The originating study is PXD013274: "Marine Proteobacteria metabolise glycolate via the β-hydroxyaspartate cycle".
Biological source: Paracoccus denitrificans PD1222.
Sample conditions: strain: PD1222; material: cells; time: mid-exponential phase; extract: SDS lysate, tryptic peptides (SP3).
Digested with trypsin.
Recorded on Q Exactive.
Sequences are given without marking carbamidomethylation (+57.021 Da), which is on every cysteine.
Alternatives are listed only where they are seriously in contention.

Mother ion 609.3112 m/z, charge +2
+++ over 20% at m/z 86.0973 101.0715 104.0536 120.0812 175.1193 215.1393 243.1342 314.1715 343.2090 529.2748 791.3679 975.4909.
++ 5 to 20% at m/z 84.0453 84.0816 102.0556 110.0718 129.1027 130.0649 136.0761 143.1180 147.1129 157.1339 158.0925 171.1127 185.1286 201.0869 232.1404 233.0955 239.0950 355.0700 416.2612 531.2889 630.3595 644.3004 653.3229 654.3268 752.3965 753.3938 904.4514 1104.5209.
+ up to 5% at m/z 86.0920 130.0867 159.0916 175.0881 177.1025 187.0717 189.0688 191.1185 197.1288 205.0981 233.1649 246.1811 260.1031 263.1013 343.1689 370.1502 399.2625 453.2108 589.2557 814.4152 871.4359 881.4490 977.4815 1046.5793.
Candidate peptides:
* IEALFDADPAR (high, 99%)
Molecular formula: C54H84N14O18 | Precursor error: -0.8 ppm | Share of listed intensity explained: 65% | Backbone bonds with an ion: 7 of 10 | Protein match: Glucose-6-phosphate isomerase (pgi, A1B3E8) | Location: 19-29 | Measured neutral mass: 1216.608 Da
Assigned peaks: 84.0453 is immonium E-H2O | 86.0973 is immonium L/I | 102.0556 is immonium E | 120.0812 is immonium F | 157.1339 is int AL-CO | 158.0925 is y(1)-NH3 | 175.1193 is y(1) | 185.1286 is int AL | 187.0717 is int DA | 201.0869 is int EA | 215.1393 is a(2) | 243.1342 is b(2) | 263.1013 is int FD | 314.1715 is b(3) | 343.2090 is y(3) | 529.2748 is y(5) | 644.3004 is y(6) | 791.3679 is y(7) | 904.4514 is y(8) | 975.4909 is y(9)